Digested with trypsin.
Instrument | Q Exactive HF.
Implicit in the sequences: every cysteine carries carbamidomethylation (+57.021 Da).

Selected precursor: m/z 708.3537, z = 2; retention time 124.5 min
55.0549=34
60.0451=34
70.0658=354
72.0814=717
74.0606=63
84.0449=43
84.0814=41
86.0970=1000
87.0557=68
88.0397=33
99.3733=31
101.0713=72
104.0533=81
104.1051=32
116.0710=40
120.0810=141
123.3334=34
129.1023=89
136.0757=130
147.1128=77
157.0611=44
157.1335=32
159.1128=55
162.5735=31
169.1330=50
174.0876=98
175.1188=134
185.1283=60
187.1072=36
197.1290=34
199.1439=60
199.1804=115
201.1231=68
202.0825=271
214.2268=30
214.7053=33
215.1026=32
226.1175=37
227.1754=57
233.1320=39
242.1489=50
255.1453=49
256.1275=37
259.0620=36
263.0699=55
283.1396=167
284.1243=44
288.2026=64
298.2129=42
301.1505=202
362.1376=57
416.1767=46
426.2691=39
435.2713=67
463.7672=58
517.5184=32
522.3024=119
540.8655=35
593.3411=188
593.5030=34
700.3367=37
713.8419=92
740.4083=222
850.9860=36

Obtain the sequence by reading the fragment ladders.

Precursor: m/z 708.3537; charge: 2+; neutral mass: 1414.693 Da.

y-ion ladder, read starting at the C-terminus, from H2O plus a proton (19.018):
y1 175.1188: +156.1010 = R
y2 288.2026: +113.0838 = L/I
y3 435.2713: +147.0687 = F
y4 522.3024: +87.0311 = S
y5 593.3411: +71.0387 = A
y6 740.4083: +147.0672 = F
Last y ion to MH+: 675.29 = a gap of unknown composition

In the b series, reading runs from the N-terminus and begins at a proton (1.007):
b2 202.0825: +201.0752 = a gap consistent with N + S
b3 301.1505: +99.0680 = V
b4 416.1767: +115.0262 = D

Given the precursor mass, the b ion at 416.1767 and the y ion at 740.4083 break bonds that are 260.12 apart: a gap consistent with L/I + M(+15.99), or P + Y

Putting the steps together: <gap 201.0752>VD<gap 260.12>FASFLR. This is not a full sequence. Read L as L or I.

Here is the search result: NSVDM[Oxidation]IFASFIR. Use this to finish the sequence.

Gap 201.0752 -> NS (201.075)
Gap 260.12 -> M[Oxidation]I (260.119)
The whole peptide comes to 1414.691 Da, against 1414.693 measured.

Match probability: 0.99
Fragment ions: [(175.1188, "y_1"), (288.2026, "y_2"), (435.2713, "y_3"), (522.3024, "y_4"), (593.3411, "y_5"), (740.4083, "y_6"), (202.0825, "b_2"), (301.1505, "b_3"), (416.1767, "b_4"), (283.1396, "b_3-H2O"), (284.1243, "b_3-NH3"), (87.0557, "a_1"), (174.0876, "a_2"), (159.1128, "int SV-CO"), (187.1072, "int SV"), (215.1026, "int VD"), (263.0699, "int DM[Oxidation]"), (362.1376, "int VDM[Oxidation]"), (60.0451, "imm(S)"), (72.0814, "imm(V)"), (86.0970, "imm(L/I)"), (88.0397, "imm(D)"), (104.0533, "imm(M)"), (120.0810, "imm(F)")]